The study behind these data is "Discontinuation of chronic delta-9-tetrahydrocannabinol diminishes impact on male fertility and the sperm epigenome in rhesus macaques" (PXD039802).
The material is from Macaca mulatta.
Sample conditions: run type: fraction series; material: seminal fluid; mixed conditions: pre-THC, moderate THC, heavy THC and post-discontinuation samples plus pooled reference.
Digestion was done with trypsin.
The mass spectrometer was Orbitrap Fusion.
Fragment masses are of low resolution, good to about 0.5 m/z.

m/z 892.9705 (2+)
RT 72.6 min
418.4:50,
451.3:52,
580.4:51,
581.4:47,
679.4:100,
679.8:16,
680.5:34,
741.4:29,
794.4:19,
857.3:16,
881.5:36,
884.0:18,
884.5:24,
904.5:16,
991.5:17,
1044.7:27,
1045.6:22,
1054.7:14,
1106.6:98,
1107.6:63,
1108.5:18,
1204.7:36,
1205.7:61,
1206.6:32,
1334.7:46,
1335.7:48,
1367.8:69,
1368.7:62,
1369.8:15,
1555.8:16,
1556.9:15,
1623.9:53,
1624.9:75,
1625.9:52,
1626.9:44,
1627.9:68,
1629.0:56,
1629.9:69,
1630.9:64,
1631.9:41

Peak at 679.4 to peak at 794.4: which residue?
The two peaks differ by 115.0; this matches aspartate (D), residue mass 115.0.

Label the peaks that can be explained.
y(1) (451.3) | y(2) (580.4) | y(3) (679.4) | y(4) (794.4) | y(5) (881.5) | y(6) (1044.7) | y(7) (1204.7) | y(8) (1367.8) | b(1) (418.4) | b(3) (741.4) | b(4) (904.5) | b(5) (991.5) | b(6) (1106.6) | b(7) (1205.7) | b(8) (1334.7) | prec-H2O(2+) (884.0) | y(6) 13C (1045.6) | b(6) 13C (1107.6) | b(7) 13C (1206.6) | b(8) 13C (1335.7) | y(8) 13C (1368.7)

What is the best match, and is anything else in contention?
(tmtpro)-LYC(cam)YSDVEK(tmtpro) [secure]

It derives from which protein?
Hemopexin (EGK_06541, G7NE15), residues 433 to 441; it is shared, with other genes numbering 1.

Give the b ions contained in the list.
b1, b3, b4, b5, b6, b7 and b8.

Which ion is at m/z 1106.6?
m/z 1106.6 corresponds to b(6), i.e. the first 6 residues (LYCYSD), charge 1+.